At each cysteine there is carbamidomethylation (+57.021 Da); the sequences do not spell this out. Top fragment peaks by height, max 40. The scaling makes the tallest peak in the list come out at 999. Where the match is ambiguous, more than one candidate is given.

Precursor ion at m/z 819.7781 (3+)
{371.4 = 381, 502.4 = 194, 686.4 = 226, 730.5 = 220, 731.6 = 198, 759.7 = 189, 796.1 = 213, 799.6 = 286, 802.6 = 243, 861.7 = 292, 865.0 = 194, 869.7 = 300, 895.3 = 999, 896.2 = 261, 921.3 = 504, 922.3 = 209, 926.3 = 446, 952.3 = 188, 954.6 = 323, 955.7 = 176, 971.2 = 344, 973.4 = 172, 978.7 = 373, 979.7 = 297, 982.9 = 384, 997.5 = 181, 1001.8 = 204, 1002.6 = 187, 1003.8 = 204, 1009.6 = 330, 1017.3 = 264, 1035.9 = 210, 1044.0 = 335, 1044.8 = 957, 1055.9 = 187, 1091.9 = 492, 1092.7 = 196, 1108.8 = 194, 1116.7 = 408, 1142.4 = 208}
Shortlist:
* IIGFSPILLQAIMSDQLDMPVR (90%)
Mods: none
Calculated monoisotopic mass: 2456.3171 Da
Error: -1.9 ppm
Matched intensity: 24%
Ions assigned:
{371.4 = 381 (y3), 502.4 = 194 (y4), 686.4 = 226 (n/a), 730.5 = 220 (y6), 731.6 = 198 (n/a), 759.7 = 189 (n/a), 796.1 = 213 (n/a), 799.6 = 286 (n/a), 802.6 = 243 (n/a), 861.7 = 292 (n/a), 865.0 = 194 (n/a), 869.7 = 300 (n/a), 895.3 = 999 (n/a), 896.2 = 261 (n/a), 921.3 = 504 (b17++), 922.3 = 209 (n/a), 926.3 = 446 (n/a), 952.3 = 188 (n/a), 954.6 = 323 (b9), 955.7 = 176 (b9 isotope), 971.2 = 344 (n/a), 973.4 = 172 (y8), 978.7 = 373 (b18++), 979.7 = 297 (n/a), 982.9 = 384 (n/a), 997.5 = 181 (n/a), 1001.8 = 204 (n/a), 1002.6 = 187 (n/a), 1003.8 = 204 (n/a), 1009.6 = 330 (n/a), 1017.3 = 264 (n/a), 1035.9 = 210 (n/a), 1044.0 = 335 (b19++), 1044.8 = 957 (n/a), 1055.9 = 187 (n/a), 1091.9 = 492 (n/a), 1092.7 = 196 (n/a), 1108.8 = 194 (n/a), 1116.7 = 408 (n/a), 1142.4 = 208 (b21++)}

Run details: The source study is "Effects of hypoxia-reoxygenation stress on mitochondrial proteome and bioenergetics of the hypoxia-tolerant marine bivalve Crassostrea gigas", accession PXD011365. Sampled organism(s): Magallana gigas. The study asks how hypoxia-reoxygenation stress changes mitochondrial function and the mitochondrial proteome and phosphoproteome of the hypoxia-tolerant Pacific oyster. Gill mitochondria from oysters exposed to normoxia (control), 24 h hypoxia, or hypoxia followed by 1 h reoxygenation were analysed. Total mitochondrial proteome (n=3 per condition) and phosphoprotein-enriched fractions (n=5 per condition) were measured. The sample: material: gill mitochondria; extract: phosphoprotein-enriched mitochondrial proteins. Protease used: trypsin. The fragment scans are low resolution (about ±0.5 m/z).